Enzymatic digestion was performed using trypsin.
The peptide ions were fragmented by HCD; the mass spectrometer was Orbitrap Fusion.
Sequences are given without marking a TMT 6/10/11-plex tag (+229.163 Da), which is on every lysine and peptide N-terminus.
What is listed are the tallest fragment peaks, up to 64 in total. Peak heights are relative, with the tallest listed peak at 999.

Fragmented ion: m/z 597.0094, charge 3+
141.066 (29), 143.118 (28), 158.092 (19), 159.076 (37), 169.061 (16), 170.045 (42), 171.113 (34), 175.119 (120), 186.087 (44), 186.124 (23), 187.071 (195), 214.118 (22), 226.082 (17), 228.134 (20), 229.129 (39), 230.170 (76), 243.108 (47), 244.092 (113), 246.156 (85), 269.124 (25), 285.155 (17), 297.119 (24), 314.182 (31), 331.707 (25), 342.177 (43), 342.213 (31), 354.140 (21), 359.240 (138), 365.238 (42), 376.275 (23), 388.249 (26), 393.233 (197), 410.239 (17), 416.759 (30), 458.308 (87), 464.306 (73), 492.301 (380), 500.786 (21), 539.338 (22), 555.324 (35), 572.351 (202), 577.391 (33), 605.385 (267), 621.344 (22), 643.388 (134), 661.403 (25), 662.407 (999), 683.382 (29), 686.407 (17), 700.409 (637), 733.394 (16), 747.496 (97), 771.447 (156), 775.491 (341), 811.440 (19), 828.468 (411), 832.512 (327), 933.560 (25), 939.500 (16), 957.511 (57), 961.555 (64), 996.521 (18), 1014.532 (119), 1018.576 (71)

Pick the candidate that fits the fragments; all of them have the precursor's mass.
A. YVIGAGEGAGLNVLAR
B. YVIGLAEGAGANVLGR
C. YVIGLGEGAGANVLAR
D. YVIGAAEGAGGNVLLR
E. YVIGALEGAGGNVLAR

Choose C, YVIGLGEGAGANVLAR.

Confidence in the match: 99%
Labelled peaks: {"int IG-CO": 143.118, "y1-NH3": 158.092, "int GE-CO": 159.076, "int GE-H2O": 169.061, "int IG": 171.113, "y1": 175.119, "int AN": 186.087, "int NV-CO": 186.124, "int GE": 187.071, "int NV": 214.118, "int GEG-H2O": 226.082, "int GLG": 228.134, "y2-NH3": 229.129, "tag ion": 230.170, "int GAN": 243.108, "int GEG": 244.092, "y2": 246.156, "int ANV": 285.155, "int GANV": 342.177, "y3-NH3": 342.213, "y3": 359.240, "a1": 365.238, "b1": 393.233, "y4": 458.308, "a2": 464.306, "b2": 492.301, "y5-NH3": 555.324, "y5": 572.351, "a3": 577.391, "b3": 605.385, "y6": 643.388, "b4": 662.407, "y7-NH3": 683.382, "y7": 700.409, "a5": 747.496, "y8": 771.447, "b5": 775.491, "y9-NH3": 811.440, "y9": 828.468, "b6": 832.512, "a7": 933.560, "y10-H2O": 939.500, "y10": 957.511, "b7": 961.555, "y11-H2O": 996.521, "y11": 1014.532, "b8": 1018.576}